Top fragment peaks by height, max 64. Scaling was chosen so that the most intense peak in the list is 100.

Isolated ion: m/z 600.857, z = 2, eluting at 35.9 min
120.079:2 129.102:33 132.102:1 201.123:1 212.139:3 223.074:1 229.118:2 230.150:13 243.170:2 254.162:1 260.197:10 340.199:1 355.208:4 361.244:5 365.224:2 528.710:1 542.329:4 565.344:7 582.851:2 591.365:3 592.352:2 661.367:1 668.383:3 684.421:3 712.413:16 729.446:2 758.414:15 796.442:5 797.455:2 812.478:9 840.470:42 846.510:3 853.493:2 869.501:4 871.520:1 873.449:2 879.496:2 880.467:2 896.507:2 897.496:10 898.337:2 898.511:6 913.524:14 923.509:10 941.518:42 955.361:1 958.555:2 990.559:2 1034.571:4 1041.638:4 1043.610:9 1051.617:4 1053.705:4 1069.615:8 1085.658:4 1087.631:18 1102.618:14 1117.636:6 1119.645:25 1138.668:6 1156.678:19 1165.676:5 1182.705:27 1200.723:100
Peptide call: TPRPLFQTKL
ID confidence: near certain
Elemental formula: C56H93N15O14
Bond coverage: 6 of 9
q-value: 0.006
Protein match: Protein Shroom1 (SHROOM1, Q2M3G4)
Location: 334-343
Protein's organism: Homo sapiens
Precursor neutral mass: 1199.699 Da
Peak labels:
y1 +L	132.102
y2 +K	260.197
y3 +T	361.244
y7	846.510
b3 +TPR	355.208
b5 +PL	565.344
b6 +F	712.413
b7 +Q	840.470
b8 +T	941.518
b9 +K	1069.615
y2-NH3	243.170
b8-H2O	923.509
a6	684.421
a7	812.478
a8	913.524
imm F	120.079

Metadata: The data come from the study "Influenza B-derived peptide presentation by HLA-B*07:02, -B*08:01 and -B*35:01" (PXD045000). Source species: Homo sapiens. Sample details: strain: C1R.B*07:02; material: B-lymphoblastoid cells; genotype: transfected with HLA-B*07:02; treatment: uninfected; extract: HLA class I peptides immunopurified with W6/32 antibody; fraction: pool 1. Enzyme field: none; sample not digested. Instrument used: Q Exactive.